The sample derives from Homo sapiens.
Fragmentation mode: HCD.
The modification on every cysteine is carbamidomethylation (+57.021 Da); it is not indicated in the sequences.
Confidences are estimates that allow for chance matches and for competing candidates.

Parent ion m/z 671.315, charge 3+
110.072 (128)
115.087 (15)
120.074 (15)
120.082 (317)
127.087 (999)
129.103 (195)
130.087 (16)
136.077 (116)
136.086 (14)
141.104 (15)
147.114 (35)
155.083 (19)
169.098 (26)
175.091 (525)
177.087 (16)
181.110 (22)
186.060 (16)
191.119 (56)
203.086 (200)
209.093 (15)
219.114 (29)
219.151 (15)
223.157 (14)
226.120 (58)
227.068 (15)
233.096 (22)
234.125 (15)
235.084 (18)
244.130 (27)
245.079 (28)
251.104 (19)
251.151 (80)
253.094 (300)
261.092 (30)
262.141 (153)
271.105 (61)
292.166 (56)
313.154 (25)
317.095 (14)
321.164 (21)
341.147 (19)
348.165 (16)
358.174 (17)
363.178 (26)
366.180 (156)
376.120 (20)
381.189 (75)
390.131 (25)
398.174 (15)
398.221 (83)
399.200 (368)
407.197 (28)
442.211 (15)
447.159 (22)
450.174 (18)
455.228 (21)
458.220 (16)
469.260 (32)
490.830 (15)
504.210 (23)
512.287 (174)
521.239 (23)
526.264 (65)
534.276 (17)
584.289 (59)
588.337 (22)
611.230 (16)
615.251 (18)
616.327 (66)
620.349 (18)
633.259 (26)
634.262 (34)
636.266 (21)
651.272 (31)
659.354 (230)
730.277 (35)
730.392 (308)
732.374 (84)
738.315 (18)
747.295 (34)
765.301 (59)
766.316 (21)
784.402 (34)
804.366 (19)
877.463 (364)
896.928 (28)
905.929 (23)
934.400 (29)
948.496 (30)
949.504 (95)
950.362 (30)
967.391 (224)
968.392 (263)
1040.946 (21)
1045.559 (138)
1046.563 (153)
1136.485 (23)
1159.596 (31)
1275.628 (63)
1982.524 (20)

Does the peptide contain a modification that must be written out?
None.

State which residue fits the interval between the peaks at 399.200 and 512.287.
Gap: 113.087 | Match: leucine or isoleucine (L/I) | Residue mass: 113.084

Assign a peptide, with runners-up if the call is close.
  AMEDYKDNPAFAFLHDK	confident

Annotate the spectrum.
110.07 = H immonium, 120.08 = F immonium, 129.10 = y1-18, 130.09 = y1-17, 136.08 = Y immonium, 141.10 = internal PA-28, 147.11 = y1, 169.10 = internal PA, 175.09 = a2, 191.12 = internal AF-28, 203.09 = b2, 219.11 = internal AF, 223.16 = internal LH-28, 227.07 = internal ED-18, 233.10 = internal ME-28, 244.13 = y2-18, 245.08 = internal ED, 251.15 = internal LH, 253.09 = internal HD, 261.09 = internal ME, 262.14 = y2, 292.17 = internal YK, 358.17 = internal KDN, 366.18 = internal LHD, 376.12 = internal MED, 381.19 = y3-18, 398.22 = internal FLH, 399.20 = y3, 407.20 = internal DYK, 447.16 = b4, 455.23 = internal KDNP, 469.26 = internal AFLH, 512.29 = y4, 521.24 = internal YKDN, 534.28 = internal PAFAF, 633.26 = b11-17^2+, 659.35 = y5, 730.39 = y6, 738.32 = b6, 877.46 = y7, 896.93 = y15-17^2+, 948.50 = y8, 950.36 = b8-17, 967.39 = b8, 968.39 = b8 isotope, 1045.56 = y9, 1046.56 = y9 isotope, 1159.60 = y10

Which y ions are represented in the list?
y1, y2, y3, y4, y5, y6, y7, y8, y9 and y10.